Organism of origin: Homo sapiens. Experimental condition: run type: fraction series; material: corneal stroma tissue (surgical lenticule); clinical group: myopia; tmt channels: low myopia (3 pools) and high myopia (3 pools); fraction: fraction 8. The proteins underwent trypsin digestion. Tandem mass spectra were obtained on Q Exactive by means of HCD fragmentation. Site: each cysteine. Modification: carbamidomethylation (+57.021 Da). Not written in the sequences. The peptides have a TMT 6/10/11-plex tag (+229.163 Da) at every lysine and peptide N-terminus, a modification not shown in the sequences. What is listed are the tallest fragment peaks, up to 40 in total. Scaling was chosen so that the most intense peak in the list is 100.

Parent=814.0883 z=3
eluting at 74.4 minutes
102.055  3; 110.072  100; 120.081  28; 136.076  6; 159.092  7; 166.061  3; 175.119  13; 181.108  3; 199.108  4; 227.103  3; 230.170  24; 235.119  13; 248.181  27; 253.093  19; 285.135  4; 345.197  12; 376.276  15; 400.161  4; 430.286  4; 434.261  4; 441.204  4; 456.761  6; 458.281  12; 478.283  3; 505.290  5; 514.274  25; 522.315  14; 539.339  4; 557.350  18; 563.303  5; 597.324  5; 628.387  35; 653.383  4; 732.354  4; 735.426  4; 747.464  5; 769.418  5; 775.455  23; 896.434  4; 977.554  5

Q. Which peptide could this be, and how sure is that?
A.
  DLVAFHDFSSDLENVPHLR (confident, 99%)

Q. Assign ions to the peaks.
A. y1 at 175.119; y4 at 522.315; y6 at 735.426; y8 at 977.554; b1 at 345.197; b2 at 458.281; b3 at 557.350; b4 at 628.387; b5 at 775.455; b6^2 at 456.761; b7^2 at 514.274; b11^2 at 732.354; y4-17 at 505.290; b3-18 at 539.339; a2 at 430.286; a5 at 747.464; int(PH) at 235.119; int(HD) at 253.093; int(FH) at 285.135; int(FHD) at 400.161; Imm-E at 102.055; Imm-H at 110.072; Imm-F at 120.081; cleaved tag at 230.170

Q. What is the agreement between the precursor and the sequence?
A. The calculated m/z comes out at 814.0868, for an error of +1.8 ppm.

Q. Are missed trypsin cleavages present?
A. There are none.

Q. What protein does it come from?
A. Prolargin (PRELP, P51888), residues 335 to 353.

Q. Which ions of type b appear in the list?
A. b1, b2, b3, b4, b5, b6, b7 and b11.